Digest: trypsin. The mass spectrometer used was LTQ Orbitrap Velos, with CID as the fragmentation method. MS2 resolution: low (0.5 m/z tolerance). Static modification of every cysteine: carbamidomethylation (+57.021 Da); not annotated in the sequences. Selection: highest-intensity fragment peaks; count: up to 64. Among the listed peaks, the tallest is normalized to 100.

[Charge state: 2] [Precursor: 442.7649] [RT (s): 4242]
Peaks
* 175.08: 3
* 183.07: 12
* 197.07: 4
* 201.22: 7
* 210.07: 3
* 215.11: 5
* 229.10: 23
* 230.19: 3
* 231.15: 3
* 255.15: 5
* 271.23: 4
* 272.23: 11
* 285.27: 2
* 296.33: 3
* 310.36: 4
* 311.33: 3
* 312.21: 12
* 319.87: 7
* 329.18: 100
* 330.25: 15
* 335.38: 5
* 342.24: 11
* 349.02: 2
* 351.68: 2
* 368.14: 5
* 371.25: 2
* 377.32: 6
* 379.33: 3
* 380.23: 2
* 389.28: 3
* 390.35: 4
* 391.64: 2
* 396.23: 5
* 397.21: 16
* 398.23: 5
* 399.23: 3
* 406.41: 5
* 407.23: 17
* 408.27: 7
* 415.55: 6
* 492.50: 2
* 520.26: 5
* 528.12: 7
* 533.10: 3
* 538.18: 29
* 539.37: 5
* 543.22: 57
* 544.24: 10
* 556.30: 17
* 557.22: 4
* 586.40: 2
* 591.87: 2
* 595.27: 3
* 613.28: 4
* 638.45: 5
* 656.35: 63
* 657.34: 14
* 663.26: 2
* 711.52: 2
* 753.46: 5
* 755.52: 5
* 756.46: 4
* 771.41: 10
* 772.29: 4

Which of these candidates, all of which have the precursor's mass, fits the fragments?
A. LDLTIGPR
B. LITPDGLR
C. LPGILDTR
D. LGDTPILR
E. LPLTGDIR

Answer: A
Matches (b and y ions) = 10 for A, 4 for B, 3 for C, 2 for D and 3 for E.

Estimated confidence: firm, 99%
Annotation: 175.08 y1, 229.10 b2, 255.15 y2-NH3, 272.23 y2, 312.21 y3-NH3, 329.18 y3, 342.24 b3, 543.22 y5, 544.24 y5 isotope, 556.30 b5, 557.22 b5 isotope, 595.27 b6-H2O, 613.28 b6, 638.45 y6-H2O, 656.35 y6, 657.34 y6 isotope, 753.46 y7-H2O, 771.41 y7, 772.29 y7 isotope